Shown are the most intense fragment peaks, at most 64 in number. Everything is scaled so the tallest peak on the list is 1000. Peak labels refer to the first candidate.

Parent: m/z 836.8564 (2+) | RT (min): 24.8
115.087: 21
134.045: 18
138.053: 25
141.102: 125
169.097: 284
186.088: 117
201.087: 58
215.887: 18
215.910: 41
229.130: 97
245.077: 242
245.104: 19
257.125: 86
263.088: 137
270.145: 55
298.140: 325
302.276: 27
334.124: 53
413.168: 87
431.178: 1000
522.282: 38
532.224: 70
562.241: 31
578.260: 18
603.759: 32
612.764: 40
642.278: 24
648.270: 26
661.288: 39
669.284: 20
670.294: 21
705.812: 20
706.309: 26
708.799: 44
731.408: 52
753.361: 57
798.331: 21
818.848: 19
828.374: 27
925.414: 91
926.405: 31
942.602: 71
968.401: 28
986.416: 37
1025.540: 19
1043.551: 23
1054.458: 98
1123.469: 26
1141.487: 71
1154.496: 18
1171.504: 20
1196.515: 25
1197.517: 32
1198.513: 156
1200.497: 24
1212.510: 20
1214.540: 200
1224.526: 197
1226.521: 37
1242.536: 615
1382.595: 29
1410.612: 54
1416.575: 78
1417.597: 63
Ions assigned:
134.045	y1 +D
263.088	y2 +E
334.124	y3 +A
431.178	y4 +P
532.224	y5 +T
1416.575	y14
708.799	y14++
186.088	b3 +AGG
257.125	b4 +A
753.361	b9
925.414	b11 +GD
1054.458	b12 +E
1141.487	b13 +S
1242.536	b14 +T
670.294	b15++ +P
1410.612	b16 +A
705.812	b16++
245.077	y2-H2O
413.168	y4-H2O
1123.469	b13-H2O
562.241	b13-H2O++
1224.526	b14-H2O
612.764	b14-H2O++
661.288	b15-H2O++
229.130	a4
1214.540	a14
141.102	int(AP-CO)
169.097	int(AP)
201.087	int(AE)
270.145	int(TPA)
298.140	int(PAE)
706.309	b16++ isotope
Ranked matches: {"AGGAPGRGEGDESTPAED": "99%"}
Mods: none; Calculated mass: 1671.6972 Da; Precursor mass error: +0.6 ppm; Backbone bonds with an ion: 10 of 17; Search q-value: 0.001; Source protein: Hyaluronan/mRNA-binding protein domain-containing protein (Esi_0378_0023, D7FZM3); Protein's organism: Ectocarpus siliculosus; Neutral mass: 1671.698 Da

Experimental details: Biological source: Ectocarpus siliculosus. Sample details: strain: Ec32; material: histones from isolated nuclei; extract: acid-extracted histones, SDS-PAGE gel band, protease digest. Proteins were digested with trypsin. Run on Q Exactive HF-X, fragmented with HCD.